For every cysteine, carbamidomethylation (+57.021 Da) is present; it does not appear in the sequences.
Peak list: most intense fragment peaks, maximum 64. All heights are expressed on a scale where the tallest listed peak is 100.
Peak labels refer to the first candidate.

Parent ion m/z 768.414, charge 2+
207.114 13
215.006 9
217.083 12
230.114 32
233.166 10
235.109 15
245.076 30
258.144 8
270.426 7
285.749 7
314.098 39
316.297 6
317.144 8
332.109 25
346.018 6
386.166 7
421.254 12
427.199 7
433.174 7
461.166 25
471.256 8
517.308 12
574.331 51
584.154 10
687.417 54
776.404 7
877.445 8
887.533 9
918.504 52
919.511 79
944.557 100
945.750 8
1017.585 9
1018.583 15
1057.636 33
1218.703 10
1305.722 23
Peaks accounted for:
* 517.308 = y5
* 574.331 = y6 +G
* 687.417 = y7 +L
* 887.533 = y8 +K(lac)
* 944.557 = y9 +G
* 1057.636 = y10 +L
* 245.076 = b2 +DE
* 332.109 = b3 +S
* 314.098 = b3-H2O
* 461.166 = b4-H2O
* 217.083 = a2
* 207.114 = SF-CO internal
* 235.109 = SF internal
* 258.144 = GK(lac) internal
First choice: DESFLGK(lac)LGGTLAR 0.90
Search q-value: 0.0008
Protein: Beta-parvin (PARVB, Q9HBI1)
Location: 18-31
Protein's organism: Homo sapiens

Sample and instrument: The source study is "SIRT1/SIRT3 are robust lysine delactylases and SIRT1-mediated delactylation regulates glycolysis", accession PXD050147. The sample originates from Homo sapiens. Conditions of this sample: strain: HepG2; material: cells; health: hepatoblastoma; genotype: wild type; extract: lysine lactylation peptide enrichment (pan anti-Kla). The proteins underwent trypsin digestion. Instrument: Q Exactive HF (fragmentation by HCD).